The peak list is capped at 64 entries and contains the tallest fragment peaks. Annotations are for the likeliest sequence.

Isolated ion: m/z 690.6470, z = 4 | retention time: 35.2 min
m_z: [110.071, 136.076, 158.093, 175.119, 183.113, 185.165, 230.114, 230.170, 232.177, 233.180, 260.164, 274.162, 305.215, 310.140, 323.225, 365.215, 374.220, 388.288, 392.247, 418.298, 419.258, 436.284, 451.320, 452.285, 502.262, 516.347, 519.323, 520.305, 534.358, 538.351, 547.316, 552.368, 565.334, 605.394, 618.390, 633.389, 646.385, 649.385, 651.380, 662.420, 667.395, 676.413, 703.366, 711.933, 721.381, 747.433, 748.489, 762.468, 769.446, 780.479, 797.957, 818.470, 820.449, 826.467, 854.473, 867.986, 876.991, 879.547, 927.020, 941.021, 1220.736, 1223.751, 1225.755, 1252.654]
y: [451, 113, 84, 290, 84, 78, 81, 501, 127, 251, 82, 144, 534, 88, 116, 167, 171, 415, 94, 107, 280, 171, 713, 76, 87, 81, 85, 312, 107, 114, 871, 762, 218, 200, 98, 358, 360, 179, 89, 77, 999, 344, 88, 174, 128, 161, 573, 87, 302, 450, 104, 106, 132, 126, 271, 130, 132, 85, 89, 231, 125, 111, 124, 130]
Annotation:
451.320 y1 +K(tmtpro)
552.368 y2 +T
667.395 y3 +D
780.479 y4 +I
879.547 y5 +V
419.258 b1 +(tmtpro)-N
547.316 b2 +Q
646.385 b3 +V
747.433 b4 +T
818.470 b5 +A
676.413 b7^2 +TK(tmtpro)
711.933 b8^2 +A
769.446 b9^2 +D
797.957 b10^2 +G
826.467 b11^2 +G
876.991 b12^2 +T
941.021 b13^2 +Q
534.358 y2-18
649.385 y3-18
762.468 y4-18
867.986 b12-18^2
519.323 a2
618.390 a3
230.114 TQ internal
605.394 ATK(tmtpro) internal
305.215 cleaved tag
Best match: (tmtpro)-NQVTATK(tmtpro)ADGGTQVIDTK(tmtpro), confident
PTMs: a TMTpro tag on the N-terminus, a TMTpro tag on K7 and a TMTpro tag on K18; Elemental formula: C100[13C]21H206N26[15N]6O39; Calculated mass: 2758.5647 Da; Bond coverage: 16 of 17; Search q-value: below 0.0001; Protein match: Dihydrolipoyl dehydrogenase, mitochondrial (DLD, P09622); Observed mass: 2758.559 Da; Stretches of unproven order: T6-K7

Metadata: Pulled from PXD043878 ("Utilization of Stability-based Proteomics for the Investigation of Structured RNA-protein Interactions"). Taxonomy: Homo sapiens. Sample conditions: strain: LNCaP; material: nuclear lysate. Proteins were cut into peptides with trypsin. Acquired on Orbitrap Exploris 480 with HCD.